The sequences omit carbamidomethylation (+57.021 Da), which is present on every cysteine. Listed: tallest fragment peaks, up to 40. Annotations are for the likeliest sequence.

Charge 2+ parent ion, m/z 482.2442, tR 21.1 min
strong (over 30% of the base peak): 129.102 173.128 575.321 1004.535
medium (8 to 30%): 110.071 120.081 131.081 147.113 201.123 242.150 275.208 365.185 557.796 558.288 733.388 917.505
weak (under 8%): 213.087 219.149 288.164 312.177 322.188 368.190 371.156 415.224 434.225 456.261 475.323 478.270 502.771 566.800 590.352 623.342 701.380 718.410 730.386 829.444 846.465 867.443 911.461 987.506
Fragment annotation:
- y1, 147.11
- y3, 365.19
- y4, 478.27
- y5, 575.32
- y5++, 288.16
- y7, 733.39
- y1-H2O, 129.10
- b2-H2O, 213.09
- b4-H2O, 371.16
Ranked matches:
1) ETGTPISMK [secure, 99%]
Elemental formula: C40H70N10O15S
Monoisotopic mass: 962.4743 Da
Precursor mass error: -0.5 ppm
Bond coverage: 5 of 8
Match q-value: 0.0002
Residues the ladder does not order: E1-T2, G3-T4, S7-M8

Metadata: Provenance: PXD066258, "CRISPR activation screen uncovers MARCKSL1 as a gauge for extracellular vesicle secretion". Species sampled: Homo sapiens. The protease used was trypsin. Fragmentation type: HCD.